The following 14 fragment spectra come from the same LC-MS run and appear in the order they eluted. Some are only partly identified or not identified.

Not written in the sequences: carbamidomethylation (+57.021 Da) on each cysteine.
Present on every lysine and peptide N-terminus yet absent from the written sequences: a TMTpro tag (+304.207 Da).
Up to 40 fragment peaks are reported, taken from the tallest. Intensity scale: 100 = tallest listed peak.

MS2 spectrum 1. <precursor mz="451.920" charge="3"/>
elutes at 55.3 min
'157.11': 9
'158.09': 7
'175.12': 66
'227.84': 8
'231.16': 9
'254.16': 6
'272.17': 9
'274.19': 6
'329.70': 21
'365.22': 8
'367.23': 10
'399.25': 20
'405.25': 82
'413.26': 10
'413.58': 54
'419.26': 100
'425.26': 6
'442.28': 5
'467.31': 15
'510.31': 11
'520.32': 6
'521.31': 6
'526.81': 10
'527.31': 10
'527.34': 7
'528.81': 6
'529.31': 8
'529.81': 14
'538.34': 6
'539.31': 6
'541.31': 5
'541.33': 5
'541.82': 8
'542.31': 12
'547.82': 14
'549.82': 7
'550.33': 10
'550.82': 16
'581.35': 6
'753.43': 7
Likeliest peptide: RNT[Phospho]APVRR, probability 99%
PTMs: phosphorylation on T3
Monoisotopic mass: 1352.7363 Da
Share of listed intensity explained: 41%
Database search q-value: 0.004
Protein match: Tensin-2 (TNS2, Q63HR2)
Position in protein: 89-96
Residues the ladder does not order: N2-A4, P5-R7
Assigned peaks: parent-H3PO4^3 at 419.26, y1 at 175.12, b3-H3PO4^2 at 329.70, y4-NH3 at 510.31, y3-NH3 at 413.26, b1^2 at 231.16, y1-H2O at 157.11, b4-H3PO4^2 at 365.22, y4 at 527.34, y1-NH3 at 158.09, y5-NH3 at 581.35, b7-H3PO4^2 at 541.33

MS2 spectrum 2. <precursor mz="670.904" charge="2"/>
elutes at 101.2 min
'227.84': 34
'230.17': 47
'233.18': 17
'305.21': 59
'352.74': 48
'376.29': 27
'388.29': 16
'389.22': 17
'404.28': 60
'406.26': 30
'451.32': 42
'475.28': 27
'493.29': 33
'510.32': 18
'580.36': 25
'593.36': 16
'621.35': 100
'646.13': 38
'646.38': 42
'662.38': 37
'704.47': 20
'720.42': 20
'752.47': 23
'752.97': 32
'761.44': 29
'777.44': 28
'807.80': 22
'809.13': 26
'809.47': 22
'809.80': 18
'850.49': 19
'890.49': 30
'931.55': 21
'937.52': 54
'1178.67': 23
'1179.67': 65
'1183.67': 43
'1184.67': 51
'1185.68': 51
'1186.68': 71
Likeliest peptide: VSGNVEK, probability 99%
PTMs: only the fixed ones
Monoisotopic mass: 1339.7957 Da
Share of listed intensity explained: 27%
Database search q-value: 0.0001
Protein match: Exportin-2 (CSE1L, P55060)
Position in protein: 833-839
Residues the ladder does not order: G3-N4
Assigned peaks: b1 at 404.28, intact tag at 305.21, y6 at 937.52, y1 at 451.32, b4 at 662.38, b6 at 890.49, b5 at 761.44, a1 at 376.29, y2 at 580.36, y5 at 850.49

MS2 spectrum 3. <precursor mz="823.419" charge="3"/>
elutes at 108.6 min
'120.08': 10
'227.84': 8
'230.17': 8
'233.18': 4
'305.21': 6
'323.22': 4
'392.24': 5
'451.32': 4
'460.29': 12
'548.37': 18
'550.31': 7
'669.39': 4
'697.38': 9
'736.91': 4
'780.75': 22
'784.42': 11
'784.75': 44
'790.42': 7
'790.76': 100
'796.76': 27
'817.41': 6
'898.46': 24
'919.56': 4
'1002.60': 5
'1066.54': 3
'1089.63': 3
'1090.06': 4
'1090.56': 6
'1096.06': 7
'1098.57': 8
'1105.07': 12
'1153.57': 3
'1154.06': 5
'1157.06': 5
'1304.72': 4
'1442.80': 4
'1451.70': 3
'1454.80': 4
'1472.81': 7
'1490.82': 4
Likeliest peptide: STGFSNPASQST[Phospho]SQRPK, probability 75% / STGFSNPASQS[Phospho]TSQRPK, probability 20%
Same sequence; the site is what is uncertain.
Protein match: Coiled-coil domain-containing protein 28A (CCDC28A, Q8IWP9)
Position in protein: 124-140
Assigned peaks, taking the likeliest candidate: parent-H3PO4^3 at 790.76, b6 at 898.46, y2 at 548.37, y5^2 at 460.29, b5 at 784.42, Imm-F at 120.08, b4 at 697.38, y11-H3PO4 at 1472.81, b3 at 550.31, parent-H2O^3 at 817.41, intact tag at 305.21, b1 at 392.24, y6-H3PO4 at 1002.60, a4 at 669.39, y5 at 919.56, y9-H3PO4 at 1304.72, y11-H3PO4^2 at 736.91, y1 at 451.32, b9 at 1153.57, y7-H3PO4 at 1089.63, b8 at 1066.54, b12-H3PO4 at 1451.70

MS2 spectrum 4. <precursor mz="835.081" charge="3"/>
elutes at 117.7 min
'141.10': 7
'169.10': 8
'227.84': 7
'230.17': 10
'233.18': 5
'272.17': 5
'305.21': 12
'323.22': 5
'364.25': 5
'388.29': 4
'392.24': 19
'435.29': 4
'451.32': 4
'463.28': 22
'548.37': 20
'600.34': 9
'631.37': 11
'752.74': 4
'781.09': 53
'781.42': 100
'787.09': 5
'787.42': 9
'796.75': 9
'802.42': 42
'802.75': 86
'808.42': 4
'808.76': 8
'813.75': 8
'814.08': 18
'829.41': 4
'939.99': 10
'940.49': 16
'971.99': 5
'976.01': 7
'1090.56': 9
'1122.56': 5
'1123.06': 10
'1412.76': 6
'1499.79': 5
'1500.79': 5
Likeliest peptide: SAPAM[Oxidation]QSSGS[Phospho]FNYARPK, probability 50% / SAPAM[Oxidation]QSS[Phospho]GSFNYARPK, probability 35% / SAPAM[Oxidation]QS[Phospho]SGSFNYARPK, probability 10%
Same sequence; the site is what is uncertain.
Protein match: Palladin (PALLD, Q8WX93)
Position in protein: 719-735
Assigned peaks, taking the likeliest candidate: parent-H3PO4^3 iso1 at 802.75, parent-H3PO4^3 at 802.42, b2 at 463.28, y2 at 548.37, b1 at 392.24, parent-CH4SO^3 iso1 at 814.08, intact tag at 305.21, b4 at 631.37, y7^2 at 600.34, parent-CH4SO^3 at 813.75, y10-H3PO4 at 1412.76, y15-H3PO4^2 at 971.99, y11-H3PO4 iso1 at 1500.79, y11-H3PO4 at 1499.79, a1 at 364.25, a2 at 435.29, y1 at 451.32

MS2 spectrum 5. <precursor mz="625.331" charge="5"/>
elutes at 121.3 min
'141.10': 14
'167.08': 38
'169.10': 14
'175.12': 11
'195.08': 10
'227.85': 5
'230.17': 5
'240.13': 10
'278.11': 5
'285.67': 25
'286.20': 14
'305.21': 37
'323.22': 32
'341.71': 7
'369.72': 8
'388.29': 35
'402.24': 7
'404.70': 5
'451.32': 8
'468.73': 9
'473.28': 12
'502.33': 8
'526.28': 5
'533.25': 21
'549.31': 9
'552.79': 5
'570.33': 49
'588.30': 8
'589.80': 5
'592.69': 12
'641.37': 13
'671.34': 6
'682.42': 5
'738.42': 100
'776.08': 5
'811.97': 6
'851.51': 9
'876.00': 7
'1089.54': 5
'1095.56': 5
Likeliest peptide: KS[Phospho]PTM[Oxidation]EQAVQTASAHLPAPAAVGR, probability 45% / KSPTM[Oxidation]EQAVQTAS[Phospho]AHLPAPAAVGR, probability 30% / KSPT[Phospho]M[Oxidation]EQAVQTASAHLPAPAAVGR, probability 5% / KSPTM[Oxidation]EQAVQT[Phospho]ASAHLPAPAAVGR, probability 5%
Same sequence; the site is what is uncertain.
Protein match: Protein LSM14 homolog A (LSM14A, Q8ND56)
Position in protein: 191-214
Assigned peaks, taking the likeliest candidate: y8 at 738.42, y6 at 570.33, intact tag at 305.21, y6^2 at 285.67, y7 at 641.37, y5 at 473.28, y1 at 175.12, internal APA at 240.13, y9 at 851.51, y8^2 at 369.72, y4 at 402.24

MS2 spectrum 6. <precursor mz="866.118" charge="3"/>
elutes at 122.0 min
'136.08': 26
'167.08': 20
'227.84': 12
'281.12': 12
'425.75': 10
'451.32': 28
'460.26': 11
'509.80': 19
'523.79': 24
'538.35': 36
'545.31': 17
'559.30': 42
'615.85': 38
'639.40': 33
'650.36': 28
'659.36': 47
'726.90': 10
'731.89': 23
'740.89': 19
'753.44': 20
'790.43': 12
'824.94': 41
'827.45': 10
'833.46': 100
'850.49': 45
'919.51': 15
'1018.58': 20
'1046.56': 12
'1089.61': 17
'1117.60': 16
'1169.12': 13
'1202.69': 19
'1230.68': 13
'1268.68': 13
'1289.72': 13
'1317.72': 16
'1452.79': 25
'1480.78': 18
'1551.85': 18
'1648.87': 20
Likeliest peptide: RSQANGAGALSYVS[Phospho]PNTSK, probability 99%
PTMs: phosphorylation on S14
Monoisotopic mass: 2595.3303 Da
Share of listed intensity explained: 89%
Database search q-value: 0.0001
Protein match: Poly(A)-specific ribonuclease PARN (PARN, O95453)
Position in protein: 150-168
Residues the ladder does not order: R1-G8
Assigned peaks: parent-H3PO4^3 at 833.46, b11^2 at 659.36, y5 at 850.49, b9^2 at 559.30, b14-H3PO4^2 at 824.94, b10^2 at 615.85, y2 at 538.35, y3 at 639.40, b11-H2O^2 at 650.36, y1 at 451.32, Imm-Y at 136.08, y11-H3PO4 at 1452.79, b8^2 at 523.79, b12-H2O^2 at 731.89, y4 at 753.44, b14-H3PO4 at 1648.87, y7-H3PO4 at 1018.58, b12^2 at 740.89, a10 at 1202.69, y7-H3PO4^2 at 509.80, b12 at 1480.78, a9 at 1089.61, b9 at 1117.60, b11 at 1317.72, y6-H3PO4 at 919.51, y9-H3PO4 at 1268.68, a11 at 1289.72, b10 at 1230.68, b13^2 at 790.43, b8 at 1046.56, y6-H3PO4^2 at 460.26, y5^2 at 425.75, y11-H3PO4^2 at 726.90

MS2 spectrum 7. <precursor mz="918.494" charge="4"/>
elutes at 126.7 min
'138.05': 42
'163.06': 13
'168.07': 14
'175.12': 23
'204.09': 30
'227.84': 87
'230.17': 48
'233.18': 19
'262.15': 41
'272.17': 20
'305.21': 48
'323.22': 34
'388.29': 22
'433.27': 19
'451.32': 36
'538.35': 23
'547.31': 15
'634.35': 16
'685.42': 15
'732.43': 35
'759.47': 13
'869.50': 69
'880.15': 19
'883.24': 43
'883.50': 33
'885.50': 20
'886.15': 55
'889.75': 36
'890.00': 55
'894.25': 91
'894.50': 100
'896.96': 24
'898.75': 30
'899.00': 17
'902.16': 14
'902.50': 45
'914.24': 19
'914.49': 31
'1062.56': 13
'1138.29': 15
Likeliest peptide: QNSPAGNKENIKPNETS[Phospho]PSFSK, probability 70% / QNSPAGNKENIKPNET[Phospho]SPSFSK, probability 10% / QNS[Phospho]PAGNKENIKPNETSPSFSK, probability 10%
Same sequence; the site is what is uncertain.
Protein match: Ataxin-2 (ATXN2, Q99700)
Position in protein: 756-777
Assigned peaks, taking the likeliest candidate: y5 at 869.50, intact tag at 305.21, y1 at 451.32, parent-NH3^4 iso1 at 914.49, y2 at 538.35, parent-NH3^4 at 914.24, b1 at 433.27, b3 at 634.35, b2 at 547.31, y3 at 685.42

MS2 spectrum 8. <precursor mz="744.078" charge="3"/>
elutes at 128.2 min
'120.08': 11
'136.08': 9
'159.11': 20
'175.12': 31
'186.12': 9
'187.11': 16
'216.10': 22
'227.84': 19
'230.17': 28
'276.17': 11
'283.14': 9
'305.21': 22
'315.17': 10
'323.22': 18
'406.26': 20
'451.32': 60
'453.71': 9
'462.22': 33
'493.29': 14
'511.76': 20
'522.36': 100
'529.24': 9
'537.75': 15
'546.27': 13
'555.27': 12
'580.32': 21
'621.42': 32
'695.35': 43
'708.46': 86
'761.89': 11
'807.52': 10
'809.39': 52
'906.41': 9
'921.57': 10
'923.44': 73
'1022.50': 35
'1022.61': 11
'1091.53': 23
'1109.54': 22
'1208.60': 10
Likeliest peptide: TSSDNNVSVTNVSVAK, probability 99%
PTMs: only the fixed ones
Monoisotopic mass: 2229.2098 Da
Share of listed intensity explained: 73%
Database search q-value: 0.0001
Protein match: RecQ-like DNA helicase BLM (BLM, P54132)
Position in protein: 41-56
Residues the ladder does not order: none
Assigned peaks: y2 at 522.36, y4 at 708.46, b6 at 923.44, y1 at 451.32, b5 at 809.39, b4 at 695.35, b7 at 1022.50, y3 at 621.42, b8-H2O at 1091.53, intact tag at 305.21, internal TN at 216.10, b8 at 1109.54, b3 at 580.32, b1 at 406.26, internal VS-CO at 159.11, internal VS at 187.11, b2 at 493.29, y7 at 1022.61, y5 at 807.52, b9 at 1208.60, y6 at 921.57, internal VTN at 315.17, b6-NH3 at 906.41

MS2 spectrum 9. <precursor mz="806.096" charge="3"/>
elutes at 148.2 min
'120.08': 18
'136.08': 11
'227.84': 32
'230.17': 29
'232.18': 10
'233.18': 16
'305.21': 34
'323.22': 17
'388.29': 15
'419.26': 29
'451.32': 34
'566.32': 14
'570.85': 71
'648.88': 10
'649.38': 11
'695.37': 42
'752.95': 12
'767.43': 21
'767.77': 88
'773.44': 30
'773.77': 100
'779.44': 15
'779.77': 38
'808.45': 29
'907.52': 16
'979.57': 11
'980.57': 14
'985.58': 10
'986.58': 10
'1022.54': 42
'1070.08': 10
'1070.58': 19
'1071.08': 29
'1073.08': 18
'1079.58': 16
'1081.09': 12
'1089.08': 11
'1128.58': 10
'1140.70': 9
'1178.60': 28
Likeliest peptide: NFELVDSS[Phospho]PCKK, probability 90% / NFELVDS[Phospho]SPCKK, probability 10%
Same sequence; the site is what is uncertain.
PTMs: phosphorylation on S8
Monoisotopic mass: 2415.2691 Da
Share of listed intensity explained: 42%
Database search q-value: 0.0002
Protein match: Serine/threonine-protein kinase greatwall (MASTL, Q96GX5)
Position in protein: 446-457
Residues the ladder does not order: S7-S8, P9-K11
Assigned peaks, taking the likeliest candidate: y4^2 at 570.85, b3 at 695.37, b6 at 1022.54, intact tag at 305.21, y1 at 451.32, parent-H3PO4^3 at 773.44, b4 at 808.45, b1 at 419.26, b8-H3PO4 at 1178.60, Imm-F at 120.08, b5 at 907.52, b2 at 566.32, y6-H3PO4^2 iso1 at 649.38, y6-H3PO4^2 at 648.88, y4 at 1140.70

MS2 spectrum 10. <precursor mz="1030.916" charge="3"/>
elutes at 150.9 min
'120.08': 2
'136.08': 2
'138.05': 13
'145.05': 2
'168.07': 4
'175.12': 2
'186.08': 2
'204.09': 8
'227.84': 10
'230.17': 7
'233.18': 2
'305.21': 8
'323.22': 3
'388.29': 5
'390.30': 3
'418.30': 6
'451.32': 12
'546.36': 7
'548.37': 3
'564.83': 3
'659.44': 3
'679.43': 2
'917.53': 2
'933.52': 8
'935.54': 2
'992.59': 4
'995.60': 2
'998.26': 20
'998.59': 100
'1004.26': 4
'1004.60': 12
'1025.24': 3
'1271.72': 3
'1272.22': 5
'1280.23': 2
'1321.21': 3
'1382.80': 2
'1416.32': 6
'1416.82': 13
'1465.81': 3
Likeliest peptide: LQIEESSKPVRLS[Phospho]QQLDK, probability 40% / LQIEES[Phospho]SKPVRLSQQLDK, probability 25% / LQIEESS[Phospho]KPVRLSQQLDK, probability 25%
Same sequence; the site is what is uncertain.
Protein match: General transcription factor IIF subunit 2 (GTF2F2, P13984)
Position in protein: 130-147
Assigned peaks, taking the likeliest candidate: parent-H3PO4^3 at 998.26, y1 at 451.32, intact tag at 305.21, b2 at 546.36, b1 at 418.30, b17-H3PO4^2 iso1 at 1272.22, a1 at 390.30, parent-NH3^3 at 1025.24, b3 at 659.44, b17-H3PO4^2 at 1271.72, b5 at 917.53, y3 at 679.43, y5 at 935.54

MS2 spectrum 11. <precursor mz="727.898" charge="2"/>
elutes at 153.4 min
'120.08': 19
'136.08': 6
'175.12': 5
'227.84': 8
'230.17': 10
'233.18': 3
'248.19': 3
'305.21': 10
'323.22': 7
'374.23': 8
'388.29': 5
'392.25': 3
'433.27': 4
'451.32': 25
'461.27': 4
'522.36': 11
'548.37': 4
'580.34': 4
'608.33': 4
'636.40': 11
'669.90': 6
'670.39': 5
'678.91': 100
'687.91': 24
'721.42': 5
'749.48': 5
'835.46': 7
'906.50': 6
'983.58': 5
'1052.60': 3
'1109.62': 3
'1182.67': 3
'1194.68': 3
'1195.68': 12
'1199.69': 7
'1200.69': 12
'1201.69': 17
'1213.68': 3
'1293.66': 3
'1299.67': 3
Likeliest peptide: S[Phospho]SFLNAK, probability 75% / SS[Phospho]FLNAK, probability 25%
Same sequence; the site is what is uncertain.
Protein match: Rap guanine nucleotide exchange factor 2 (RAPGEF2, Q9Y4G8)
Position in protein: 959-965
Assigned peaks, taking the likeliest candidate: parent-H3PO4^2 at 678.91, y1 at 451.32, Imm-F at 120.08, y2 at 522.36, y3 at 636.40, intact tag at 305.21, b5-H3PO4 at 835.46, b6-H3PO4 at 906.50, b4-H3PO4 at 721.42, y4 at 749.48, y6 at 983.58, b3-H3PO4 at 608.33, b2-H3PO4 at 461.27

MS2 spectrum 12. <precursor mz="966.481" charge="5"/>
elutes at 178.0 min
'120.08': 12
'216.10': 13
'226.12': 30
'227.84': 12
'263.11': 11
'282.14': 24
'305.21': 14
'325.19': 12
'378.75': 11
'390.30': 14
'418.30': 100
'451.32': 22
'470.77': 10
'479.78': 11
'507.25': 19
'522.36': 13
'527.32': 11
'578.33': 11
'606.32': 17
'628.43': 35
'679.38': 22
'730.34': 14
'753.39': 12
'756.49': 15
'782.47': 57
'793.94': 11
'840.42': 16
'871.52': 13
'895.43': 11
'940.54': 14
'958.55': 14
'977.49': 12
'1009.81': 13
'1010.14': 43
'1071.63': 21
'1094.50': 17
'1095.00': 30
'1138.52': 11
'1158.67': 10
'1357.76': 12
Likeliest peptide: IPIQDSLSQAQTSQPPSPQVFSPGSSNSRPPS[Phospho]PM[Oxidation]DPYAK, probability 35% / IPIQDSLSQAQTSQPPSPQVFS[Phospho]PGSSNSRPPSPM[Oxidation]DPYAK, probability 15% / IPIQDSLSQAQTSQPPS[Phospho]PQVFSPGSSNSRPPSPM[Oxidation]DPYAK, probability 15% / IPIQDSLSQAQTSQPPSPQVFSPGSSNS[Phospho]RPPSPM[Oxidation]DPYAK, probability 10%
Same sequence; the site is what is uncertain.
Assigned peaks, taking the likeliest candidate: b1 at 418.30, y4 at 782.47, y25^3 iso1 at 1010.14, b3 at 628.43, y17^2 iso1 at 1095.00, internal QP at 226.12, internal PPS at 282.14, y1 at 451.32, b7 at 1071.63, internal PPSPQ at 507.25, internal PPSPQV at 606.32, y17^2 at 1094.50, b4 at 756.49, b6 at 958.55, a1 at 390.30, intact tag at 305.21, b6-H2O at 940.54, y25^3 at 1009.81, b5 at 871.52, internal SQ at 216.10, y2 at 522.36, internal PQV at 325.19, b10 at 1357.76, Imm-F at 120.08, b8 at 1158.67

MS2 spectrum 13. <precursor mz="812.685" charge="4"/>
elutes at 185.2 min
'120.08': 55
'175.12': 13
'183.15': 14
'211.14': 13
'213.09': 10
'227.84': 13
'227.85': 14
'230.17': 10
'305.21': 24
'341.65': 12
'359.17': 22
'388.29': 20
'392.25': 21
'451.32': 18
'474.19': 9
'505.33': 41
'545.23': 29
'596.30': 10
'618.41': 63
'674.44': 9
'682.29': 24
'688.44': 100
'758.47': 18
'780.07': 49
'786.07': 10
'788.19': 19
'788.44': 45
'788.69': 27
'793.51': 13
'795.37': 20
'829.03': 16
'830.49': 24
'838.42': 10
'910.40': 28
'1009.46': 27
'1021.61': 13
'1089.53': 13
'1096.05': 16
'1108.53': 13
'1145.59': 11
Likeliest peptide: SLIPDIKPLAGQEAVVDLHADDS[Phospho]R, probability 99%
PTMs: phosphorylation on S23
Monoisotopic mass: 3246.7147 Da
Share of listed intensity explained: 73%
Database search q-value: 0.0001
Protein match: Apoptotic chromatin condensation inducer in the nucleus (ACIN1, Q9UKV3)
Position in protein: 873-896
Residues the ladder does not order: P4-D5, I6-K7, P8-L9, G11-A14, V15-S23
Assigned peaks: b7^2 at 688.44, b3 at 618.41, parent-H3PO4^4 iso1 at 788.44, b2 at 505.33, y5-H3PO4 at 545.23, y8-H3PO4 at 910.40, y9-H3PO4 at 1009.46, parent-H3PO4^4 iso2 at 788.69, y6-H3PO4 at 682.29, b5 at 830.49, intact tag at 305.21, y3-H3PO4 at 359.17, b1 at 392.25, y7-H3PO4 at 795.37, parent-H3PO4^4 at 788.19, internal PDIK at 758.47, b10^2 at 829.03, internal IP-CO at 183.15, internal IP at 211.14, b14^2 at 1021.61, y1 at 175.12, b9^2 at 793.51, y10-H3PO4 at 1108.53, y6-H3PO4^2 at 341.65, internal PLAGQE at 596.30, internal PD at 213.09, y4-H3PO4 at 474.19

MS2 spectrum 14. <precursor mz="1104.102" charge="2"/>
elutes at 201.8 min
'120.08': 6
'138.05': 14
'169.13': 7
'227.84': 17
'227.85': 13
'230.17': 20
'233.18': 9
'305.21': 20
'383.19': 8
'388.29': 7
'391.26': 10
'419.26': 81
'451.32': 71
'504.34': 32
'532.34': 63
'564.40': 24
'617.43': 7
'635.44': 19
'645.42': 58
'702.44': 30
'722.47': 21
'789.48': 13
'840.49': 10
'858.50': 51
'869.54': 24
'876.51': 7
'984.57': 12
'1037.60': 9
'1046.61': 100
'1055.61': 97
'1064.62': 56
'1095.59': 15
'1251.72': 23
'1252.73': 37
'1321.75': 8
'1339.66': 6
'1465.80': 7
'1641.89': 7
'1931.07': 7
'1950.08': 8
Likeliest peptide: NIIGSS[Phospho]PVADFSAIK, probability 98%
PTMs: phosphorylation on S6
Monoisotopic mass: 2206.1896 Da
Share of listed intensity explained: 66%
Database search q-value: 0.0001
Protein match: Epidermal growth factor receptor substrate 15 (EPS15, P42566)
Position in protein: 319-333
Residues the ladder does not order: P7-V8
Assigned peaks: y7 at 1055.61, b1 at 419.26, y1 at 451.32, b2 at 532.34, b3 at 645.42, b6-H3PO4 at 858.50, a2 at 504.34, b4 at 702.44, y5 at 869.54, y2 at 564.40, y9 at 1251.72, y4 at 722.47, intact tag at 305.21, y3 at 635.44, parent-NH3^2 at 1095.59, b5 at 789.48, y6 at 984.57, a1 at 391.26, internal PVAD at 383.19, a3 at 617.43, Imm-F at 120.08

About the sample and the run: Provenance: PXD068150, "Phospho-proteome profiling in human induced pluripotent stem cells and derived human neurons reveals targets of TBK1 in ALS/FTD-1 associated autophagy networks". The biological material was derived from Homo sapiens. Conditions of this sample: method: TMTpro 18-plex, Orbitrap HCD MS2. Digestion: trypsin. How were the ions fragmented? By HCD.